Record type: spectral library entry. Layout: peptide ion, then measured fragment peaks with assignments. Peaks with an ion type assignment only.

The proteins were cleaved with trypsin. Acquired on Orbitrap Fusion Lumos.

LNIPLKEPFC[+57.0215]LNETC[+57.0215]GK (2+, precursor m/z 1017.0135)
peak 183.149 / 15 (IP-CO internal); peak 186.123 / 2 (y2-H2O); peak 200.139 / 10 (a2)
peak 204.134 / 9 (y2); peak 211.108 / 12 (b2-NH3); peak 211.144 / 17 (IP internal)
peak 217.134 / 2 (PF-CO internal); peak 228.134 / 83 (b2); peak 240.135 / 5 (KE-H2O internal)
peak 242.186 / 6 (LK internal); peak 244.094 / 2 (NE internal); peak 245.130 / 3 (PF internal)
peak 258.144 / 2 (KE internal); peak 262.086 / 2 (TC[+57.0215] internal); peak 274.123 / 2 (C[+57.0215]L internal)
peak 324.229 / 3 (IPL internal); peak 325.187 / 5 (NIP internal); peak 339.240 / 22 (PLK internal)
peak 341.219 / 6 (b3); peak 346.156 / 2 (y3-H2O); peak 347.140 / 3 (y3-NH3)
peak 364.165 / 23 (y3); peak 371.228 / 3 (LKE internal); peak 388.166 / 3 (C[+57.0215]LN internal)
peak 405.159 / 15 (PFC[+57.0215] internal); peak 421.245 / 2 (b4-NH3); peak 438.271 / 4 (b4)
peak 447.201 / 2 (y4-H2O); peak 452.324 / 2 (IPLK internal); peak 465.214 / 22 (y4)
peak 468.283 / 26 (PLKE internal); peak 517.208 / 3 (C[+57.0215]LNE internal); peak 518.244 / 7 (PFC[+57.0215]L internal)
peak 576.246 / 6 (y5-H2O); peak 594.255 / 9 (y5); peak 613.273 / 3 (y10^2)
peak 632.288 / 8 (PFC[+57.0215]LN internal); peak 691.270 / 4 (y6-NH3); peak 708.298 / 21 (y6)
peak 712.402 / 3 (PLKEPF internal); peak 761.328 / 10 (PFC[+57.0215]LNE internal); peak 790.483 / 7 (b7-H2O)
peak 808.494 / 8 (b7); peak 821.384 / 15 (y7); peak 964.390 / 2 (y8-NH3)
peak 981.414 / 20 (y8); peak 1128.485 / 8 (y9); peak 1207.529 / 8 (y10-H2O)
peak 1225.538 / 100 (y10); peak 1336.571 / 19 (y11-H2O); peak 1354.583 / 24 (y11)
peak 1465.643 / 3 (y12-NH3); peak 1482.672 / 23 (y12); peak 1595.754 / 9 (y13)
peak 1675.796 / 4 (y14-NH3); peak 1692.815 / 52 (y14)
Reliability: 0.99

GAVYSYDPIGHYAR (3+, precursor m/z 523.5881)
peak 136.076 / 18 (imm(Y)); peak 175.119 / 3 (y1); peak 183.149 / 4 (PI-CO internal)
peak 185.092 / 1 (DP-CO internal); peak 200.139 / 1 (a3); peak 211.144 / 1 (PI internal)
peak 213.087 / 1 (DP internal); peak 223.108 / 15 (YS-CO internal); peak 228.134 / 6 (b3)
peak 233.092 / 2 (YS-H2O internal); peak 235.144 / 5 (VY-CO internal); peak 246.156 / 1 (y2)
peak 251.103 / 8 (YS internal); peak 263.139 / 2 (VY internal); peak 279.098 / 2 (YD internal)
peak 366.130 / 5 (SYD internal); peak 376.152 / 2 (YDP internal); peak 409.219 / 4 (y3)
peak 529.194 / 2 (YSYD internal); peak 546.275 / 8 (y4); peak 586.277 / 1 (y5-NH3)
peak 603.300 / 32 (y5); peak 716.383 / 11 (y6); peak 796.409 / 4 (y7-NH3)
peak 813.436 / 100 (y7); peak 911.439 / 1 (y8-NH3); peak 928.459 / 25 (y8)
peak 1091.527 / 7 (y9); peak 1178.556 / 17 (y10); peak 1323.608 / 2 (b12)
peak 1341.624 / 5 (y11)
Reliability: 0.99

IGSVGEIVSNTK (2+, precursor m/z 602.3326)
peak 129.102 / 5 (y1-H2O); peak 130.086 / 2 (y1-NH3); peak 143.118 / 3 (a2)
peak 145.061 / 2 (GS internal); peak 147.113 / 4 (y1); peak 157.097 / 2 (VG internal)
peak 159.113 / 13 (SV-CO internal); peak 171.113 / 17 (b2); peak 187.071 / 3 (GE internal)
peak 187.108 / 6 (SV internal); peak 198.087 / 2 (NT-H2O internal); peak 216.099 / 2 (NT internal)
peak 226.119 / 6 (GSV-H2O internal); peak 230.150 / 2 (a3); peak 240.135 / 19 (b3-H2O)
peak 244.130 / 3 (GSV internal); peak 248.161 / 6 (y2); peak 258.145 / 20 (b3)
peak 286.141 / 3 (VGE internal); peak 300.156 / 9 (GEI internal); peak 301.153 / 2 (VSN internal)
peak 303.131 / 2 (SNT internal); peak 339.203 / 6 (b4-H2O); peak 345.178 / 3 (y3-NH3)
peak 362.204 / 8 (y3); peak 373.174 / 2 (SVGE internal); peak 399.224 / 5 (VGEI internal)
peak 402.200 / 2 (VSNT internal); peak 431.225 / 3 (y4-H2O); peak 432.211 / 4 (y4-NH3)
peak 449.236 / 33 (y4); peak 525.268 / 4 (b6-H2O); peak 530.293 / 2 (y5-H2O)
peak 531.280 / 2 (y5-NH3); peak 548.305 / 30 (y5); peak 643.372 / 2 (y6-H2O)
peak 661.389 / 24 (y6); peak 772.422 / 3 (y7-H2O); peak 790.431 / 15 (y7)
peak 829.441 / 6 (y8-H2O); peak 830.434 / 5 (y8-NH3); peak 847.452 / 100 (y8)
peak 946.519 / 16 (y9); peak 1015.541 / 3 (y10-H2O); peak 1033.554 / 16 (y10)
peak 1072.560 / 8 (y11-H2O); peak 1090.575 / 50 (y11)
Reliability: 0.99

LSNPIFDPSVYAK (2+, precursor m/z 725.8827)
peak 129.102 / 9 (y1-H2O); peak 130.086 / 5 (y1-NH3); peak 136.076 / 12 (imm(Y))
peak 147.112 / 12 (y1); peak 167.082 / 3 (PS-H2O internal); peak 173.128 / 6 (a2)
peak 183.112 / 5 (b2-H2O); peak 183.149 / 30 (PI-CO internal); peak 185.092 / 6 (PS internal)
peak 200.139 / 4 (y2-H2O); peak 201.123 / 7 (b2); peak 202.082 / 2 (SN internal)
peak 211.144 / 12 (PI internal); peak 212.103 / 4 (NP internal); peak 218.150 / 9 (y2)
peak 235.108 / 2 (YA internal); peak 266.150 / 7 (PSV-H2O internal); peak 284.161 / 6 (PSV internal)
peak 297.156 / 5 (b3-H2O); peak 299.136 / 2 (SNP internal); peak 315.167 / 5 (b3)
peak 325.189 / 5 (NPI internal); peak 358.211 / 3 (PIF internal); peak 381.214 / 23 (y3)
peak 395.195 / 4 (b4-NH3); peak 399.185 / 2 (DPSV internal); peak 412.218 / 5 (b4)
peak 447.222 / 7 (PSVY internal); peak 473.240 / 21 (PIFD internal); peak 480.281 / 4 (y4)
peak 508.276 / 2 (b5-NH3); peak 518.262 / 5 (PSVYA internal); peak 567.314 / 3 (y5)
peak 646.354 / 3 (y6-H2O); peak 657.323 / 2 (PIFDPS internal); peak 664.367 / 100 (y6)
peak 779.393 / 19 (y7); peak 926.462 / 53 (y8); peak 1039.544 / 17 (y9)
peak 1136.598 / 46 (y10)
Reliability: 0.99

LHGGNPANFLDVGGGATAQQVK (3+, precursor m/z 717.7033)
peak 201.123 / 4 (LD-CO internal); peak 229.119 / 4 (LD internal); peak 233.165 / 4 (FL-CO internal)
peak 234.124 / 9 (NF-CO internal); peak 246.181 / 3 (y2); peak 251.150 / 12 (b2)
peak 257.124 / 4 (QQ internal); peak 261.160 / 4 (FL internal); peak 262.119 / 4 (NF internal)
peak 280.135 / 3 (b6-NH3^2); peak 283.141 / 11 (NPA internal); peak 308.172 / 2 (b3)
peak 326.146 / 3 (GGNP internal); peak 328.163 / 3 (AQQ internal); peak 356.230 / 6 (y3-H2O)
peak 357.214 / 8 (y3-NH3); peak 366.153 / 5 (HGGN internal); peak 374.240 / 8 (y3)
peak 375.201 / 3 (NFL internal); peak 376.186 / 11 (FLD internal); peak 397.184 / 7 (NPAN internal)
peak 429.210 / 6 (TAQQ internal); peak 446.213 / 3 (b9-NH3^2); peak 451.239 / 3 (a5)
peak 462.212 / 6 (b5-NH3); peak 479.237 / 51 (b5); peak 484.288 / 4 (y4-H2O)
peak 485.274 / 11 (y4-NH3); peak 490.230 / 5 (NFLD internal); peak 502.299 / 10 (y4)
peak 573.336 / 18 (y5); peak 576.289 / 23 (b6); peak 619.330 / 11 (a7)
peak 630.301 / 8 (b7-NH3); peak 647.326 / 39 (b7); peak 674.383 / 23 (y6)
peak 733.373 / 5 (a8); peak 744.344 / 10 (b8-NH3); peak 745.417 / 9 (y7)
peak 761.370 / 94 (b8); peak 802.441 / 16 (y8); peak 859.464 / 34 (y9)
peak 880.445 / 12 (a9); peak 890.429 / 2 (b9-H2O); peak 891.415 / 10 (b9-NH3)
peak 898.471 / 4 (y10-H2O); peak 899.463 / 5 (y10-NH3); peak 908.439 / 81 (b9)
peak 916.484 / 100 (y10); peak 1015.550 / 20 (y11); peak 1021.525 / 6 (b10)
peak 1113.555 / 4 (y12-NH3); peak 1119.530 / 9 (b11-NH3); peak 1130.580 / 34 (y12)
peak 1136.542 / 56 (b11); peak 1235.622 / 3 (b12); peak 1243.662 / 6 (y13)
Reliability: 0.99

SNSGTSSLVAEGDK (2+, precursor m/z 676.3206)
peak 129.103 / 17 (y1-H2O); peak 130.087 / 8 (y1-NH3); peak 147.113 / 21 (y1)
peak 174.089 / 10 (a2); peak 185.056 / 22 (b2-NH3); peak 201.124 / 12 (SL internal)
peak 202.083 / 67 (b2); peak 258.110 / 28 (AEG internal); peak 259.108 / 7 (NSG internal)
peak 271.104 / 14 (b3-H2O); peak 272.089 / 11 (b3-NH3); peak 289.116 / 17 (b3)
peak 319.163 / 46 (y3); peak 448.208 / 35 (y4); peak 519.245 / 100 (y5)
peak 566.784 / 10 (y12-H2O^2); peak 618.315 / 50 (y6); peak 731.402 / 21 (y7)
peak 818.430 / 35 (y8); peak 905.464 / 64 (y9); peak 1006.513 / 27 (y10)
peak 1063.536 / 63 (y11); peak 1150.577 / 54 (y12)
Reliability: 0.99